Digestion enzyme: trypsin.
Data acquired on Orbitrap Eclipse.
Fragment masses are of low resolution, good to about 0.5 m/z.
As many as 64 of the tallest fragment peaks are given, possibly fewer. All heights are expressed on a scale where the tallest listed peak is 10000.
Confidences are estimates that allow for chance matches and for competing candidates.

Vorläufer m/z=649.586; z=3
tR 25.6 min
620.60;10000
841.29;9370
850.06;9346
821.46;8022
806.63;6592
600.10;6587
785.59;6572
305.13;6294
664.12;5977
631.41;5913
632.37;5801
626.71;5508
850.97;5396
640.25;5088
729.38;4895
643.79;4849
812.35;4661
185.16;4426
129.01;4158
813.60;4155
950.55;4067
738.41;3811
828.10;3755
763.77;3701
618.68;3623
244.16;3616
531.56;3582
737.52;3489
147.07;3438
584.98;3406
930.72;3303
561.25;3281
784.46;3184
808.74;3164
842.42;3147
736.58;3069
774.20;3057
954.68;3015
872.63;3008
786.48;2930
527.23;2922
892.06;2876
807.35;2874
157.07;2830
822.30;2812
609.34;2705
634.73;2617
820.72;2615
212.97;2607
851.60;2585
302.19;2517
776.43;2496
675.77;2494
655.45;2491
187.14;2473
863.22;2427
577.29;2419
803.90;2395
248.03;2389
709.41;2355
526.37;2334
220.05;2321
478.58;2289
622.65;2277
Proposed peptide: M[Oxidation]ASGSC[Carbamidomethyl]QGC[Carbamidomethyl]EEDEETLK, 90%
Mods: oxidation on M1, carbamidomethylation on C6 and carbamidomethylation on C9
Bonds covered: 6 of 16
Residues whose order the peaks leave open: M1-S3, G4-Q7, G8-C9, E11-E13, E14-L16
Interpreted peaks: 147.07 y1; 478.58 b9(2+); 643.79 precursor-H2O(3+); 729.38 b13(2+); 738.41 b7; 821.46 y14(2+); 863.22 y7; 892.06 b16-H2O(2+) or y16-NH3(2+)